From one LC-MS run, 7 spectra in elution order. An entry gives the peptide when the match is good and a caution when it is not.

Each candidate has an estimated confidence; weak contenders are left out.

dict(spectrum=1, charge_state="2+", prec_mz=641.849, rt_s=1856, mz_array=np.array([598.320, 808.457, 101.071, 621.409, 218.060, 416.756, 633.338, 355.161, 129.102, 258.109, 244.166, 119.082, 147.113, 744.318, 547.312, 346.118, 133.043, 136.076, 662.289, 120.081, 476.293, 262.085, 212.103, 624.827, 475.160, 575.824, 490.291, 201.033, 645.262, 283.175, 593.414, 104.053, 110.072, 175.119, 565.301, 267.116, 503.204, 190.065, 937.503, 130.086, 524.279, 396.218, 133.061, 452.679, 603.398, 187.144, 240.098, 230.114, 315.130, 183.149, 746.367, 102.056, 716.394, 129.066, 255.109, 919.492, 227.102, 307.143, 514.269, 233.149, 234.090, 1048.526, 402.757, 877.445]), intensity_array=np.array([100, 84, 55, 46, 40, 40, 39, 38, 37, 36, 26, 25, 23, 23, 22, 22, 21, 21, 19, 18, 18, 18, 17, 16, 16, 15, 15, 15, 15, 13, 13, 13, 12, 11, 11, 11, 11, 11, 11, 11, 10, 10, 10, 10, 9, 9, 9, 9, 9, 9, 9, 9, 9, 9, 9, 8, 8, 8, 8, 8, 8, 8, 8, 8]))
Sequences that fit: unknown

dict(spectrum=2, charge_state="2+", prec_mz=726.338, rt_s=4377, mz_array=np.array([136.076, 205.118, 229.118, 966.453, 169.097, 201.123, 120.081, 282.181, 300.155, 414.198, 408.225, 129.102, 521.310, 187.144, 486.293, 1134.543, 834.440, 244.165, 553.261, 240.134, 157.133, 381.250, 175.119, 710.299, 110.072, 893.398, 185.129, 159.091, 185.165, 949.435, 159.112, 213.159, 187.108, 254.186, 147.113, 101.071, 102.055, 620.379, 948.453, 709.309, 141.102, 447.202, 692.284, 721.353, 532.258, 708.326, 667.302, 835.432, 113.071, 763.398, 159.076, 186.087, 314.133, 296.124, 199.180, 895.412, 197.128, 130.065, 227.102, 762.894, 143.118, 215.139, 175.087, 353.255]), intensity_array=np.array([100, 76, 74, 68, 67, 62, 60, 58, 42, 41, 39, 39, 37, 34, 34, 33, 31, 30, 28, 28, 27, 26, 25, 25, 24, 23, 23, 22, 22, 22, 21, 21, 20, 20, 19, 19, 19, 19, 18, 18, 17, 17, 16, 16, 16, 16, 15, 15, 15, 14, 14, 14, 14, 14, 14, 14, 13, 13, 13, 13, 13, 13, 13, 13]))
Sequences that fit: no confident match

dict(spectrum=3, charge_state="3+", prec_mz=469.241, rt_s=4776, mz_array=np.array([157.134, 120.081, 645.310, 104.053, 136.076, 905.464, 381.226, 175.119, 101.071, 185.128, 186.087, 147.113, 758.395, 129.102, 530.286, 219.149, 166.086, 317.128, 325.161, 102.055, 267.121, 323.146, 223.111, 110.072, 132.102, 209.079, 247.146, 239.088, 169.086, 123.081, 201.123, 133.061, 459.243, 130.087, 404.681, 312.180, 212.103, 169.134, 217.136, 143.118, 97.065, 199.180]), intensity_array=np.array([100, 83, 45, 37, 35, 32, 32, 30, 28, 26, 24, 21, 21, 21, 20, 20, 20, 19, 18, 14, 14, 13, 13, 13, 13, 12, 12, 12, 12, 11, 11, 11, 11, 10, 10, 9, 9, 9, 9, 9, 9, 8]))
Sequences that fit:
- AIMGQFIDAFHR (0.98)
Intensity explained: 56%; Backbone bonds with an ion: 8 of 11; Source protein: Phosphoinositide-3-kinase, class 3 (GL50803_0017406, A8B8M9); Taxon: Giardia intestinalis; Stretches of unproven order: A1-I2, M3-Q5
Labelled peaks:
y1	175.119
y2	312.180
y3	459.243
y4	530.286
y5	645.310
y6	758.395
y7	905.464
b2	185.128
a2	157.134
internal GQ	186.087
internal MGQ	317.128
Q immonium	101.071
M immonium	104.053
H immonium	110.072
F immonium	120.081

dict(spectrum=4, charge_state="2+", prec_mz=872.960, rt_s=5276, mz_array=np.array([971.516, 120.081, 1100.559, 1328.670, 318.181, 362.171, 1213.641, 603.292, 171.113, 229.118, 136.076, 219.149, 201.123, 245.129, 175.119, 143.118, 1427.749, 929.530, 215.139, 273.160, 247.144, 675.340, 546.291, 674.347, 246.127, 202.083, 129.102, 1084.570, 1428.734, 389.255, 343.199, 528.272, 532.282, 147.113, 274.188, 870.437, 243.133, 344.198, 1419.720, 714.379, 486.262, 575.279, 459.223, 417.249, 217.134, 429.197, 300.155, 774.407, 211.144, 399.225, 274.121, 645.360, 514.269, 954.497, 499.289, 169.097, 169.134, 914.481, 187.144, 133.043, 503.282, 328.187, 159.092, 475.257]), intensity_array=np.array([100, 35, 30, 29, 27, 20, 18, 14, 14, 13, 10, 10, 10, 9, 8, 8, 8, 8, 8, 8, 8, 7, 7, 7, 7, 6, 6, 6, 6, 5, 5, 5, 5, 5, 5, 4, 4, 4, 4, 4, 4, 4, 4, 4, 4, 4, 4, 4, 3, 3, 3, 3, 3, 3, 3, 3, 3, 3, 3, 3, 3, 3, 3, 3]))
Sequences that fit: unidentified

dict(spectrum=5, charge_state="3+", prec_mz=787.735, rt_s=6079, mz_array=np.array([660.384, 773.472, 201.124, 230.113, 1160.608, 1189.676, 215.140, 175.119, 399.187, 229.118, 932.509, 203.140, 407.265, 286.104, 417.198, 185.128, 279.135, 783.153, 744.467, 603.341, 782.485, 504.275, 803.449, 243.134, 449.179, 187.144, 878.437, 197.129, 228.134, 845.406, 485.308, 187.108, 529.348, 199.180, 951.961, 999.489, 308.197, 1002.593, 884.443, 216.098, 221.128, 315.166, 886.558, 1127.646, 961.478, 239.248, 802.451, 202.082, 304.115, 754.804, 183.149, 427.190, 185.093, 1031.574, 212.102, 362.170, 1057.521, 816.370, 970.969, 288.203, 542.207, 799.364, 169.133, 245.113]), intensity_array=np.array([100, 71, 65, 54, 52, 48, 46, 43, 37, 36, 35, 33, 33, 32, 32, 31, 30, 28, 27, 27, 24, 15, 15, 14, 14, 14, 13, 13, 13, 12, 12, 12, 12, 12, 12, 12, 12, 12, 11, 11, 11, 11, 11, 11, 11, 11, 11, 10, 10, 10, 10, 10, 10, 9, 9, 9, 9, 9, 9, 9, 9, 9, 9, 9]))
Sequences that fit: unknown

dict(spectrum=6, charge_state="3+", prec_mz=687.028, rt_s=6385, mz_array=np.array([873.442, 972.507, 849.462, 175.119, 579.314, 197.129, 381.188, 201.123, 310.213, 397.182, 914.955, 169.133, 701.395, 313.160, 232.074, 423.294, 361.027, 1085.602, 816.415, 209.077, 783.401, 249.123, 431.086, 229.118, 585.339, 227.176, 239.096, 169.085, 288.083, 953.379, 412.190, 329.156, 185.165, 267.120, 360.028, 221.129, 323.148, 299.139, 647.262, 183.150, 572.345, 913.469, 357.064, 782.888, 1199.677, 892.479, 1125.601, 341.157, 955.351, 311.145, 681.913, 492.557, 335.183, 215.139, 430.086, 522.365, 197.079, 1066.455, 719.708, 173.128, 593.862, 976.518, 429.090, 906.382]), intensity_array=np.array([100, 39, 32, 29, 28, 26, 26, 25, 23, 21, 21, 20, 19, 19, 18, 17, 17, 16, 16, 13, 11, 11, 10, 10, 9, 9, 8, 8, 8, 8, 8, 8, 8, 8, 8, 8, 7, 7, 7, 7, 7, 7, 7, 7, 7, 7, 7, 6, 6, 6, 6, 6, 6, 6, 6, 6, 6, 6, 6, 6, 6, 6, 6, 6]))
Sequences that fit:
- GDDYTIPVILVGDENGILR (0.90)
Intensity explained: 34%; Backbone bonds with an ion: 8 of 18; Source protein: WD40 repeat protein (GL50803_0015581, A8B9E8); Taxon: Giardia intestinalis; Stretches of unproven order: G1-D3, Y4-I9, N15-L18
Labelled peaks:
y1	175.119
y5	572.345
y6	701.395
y7	816.415
y8	873.442
y9	972.507
y10	1085.602
b3	288.083
b6-H2O	647.262
internal IPV	310.213
internal IPVI	423.294
internal PVILV	522.365

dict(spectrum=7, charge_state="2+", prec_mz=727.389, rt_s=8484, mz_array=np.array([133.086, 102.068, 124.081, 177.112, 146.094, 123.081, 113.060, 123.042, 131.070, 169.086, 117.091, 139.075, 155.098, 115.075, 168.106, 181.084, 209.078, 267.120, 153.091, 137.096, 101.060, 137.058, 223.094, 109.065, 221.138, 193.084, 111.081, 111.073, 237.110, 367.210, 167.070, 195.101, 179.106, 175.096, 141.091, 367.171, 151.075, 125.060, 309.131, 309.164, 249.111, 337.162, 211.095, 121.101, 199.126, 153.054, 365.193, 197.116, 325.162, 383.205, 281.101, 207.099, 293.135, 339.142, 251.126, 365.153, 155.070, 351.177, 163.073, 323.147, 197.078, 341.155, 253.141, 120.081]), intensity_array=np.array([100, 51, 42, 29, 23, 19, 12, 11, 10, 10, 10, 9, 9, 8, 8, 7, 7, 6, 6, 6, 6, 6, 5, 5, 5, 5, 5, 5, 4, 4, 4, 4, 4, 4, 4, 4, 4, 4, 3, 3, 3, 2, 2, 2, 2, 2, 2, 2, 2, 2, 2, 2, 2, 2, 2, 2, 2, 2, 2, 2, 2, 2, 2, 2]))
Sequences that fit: no confident match

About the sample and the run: Sample organism: Giardia lamblia ATCC 50803. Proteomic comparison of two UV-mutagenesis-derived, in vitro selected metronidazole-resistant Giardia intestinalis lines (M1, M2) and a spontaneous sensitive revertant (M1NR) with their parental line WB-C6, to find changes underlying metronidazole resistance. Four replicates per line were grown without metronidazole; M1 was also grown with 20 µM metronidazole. The sample: material: trophozoite cells; medium: TYI-S-33; strain: WB-C6; genotype: parental, metronidazole sensitive. The enzyme used for digestion was trypsin. Fragmentation by HCD; spectra measured on Q Exactive Plus.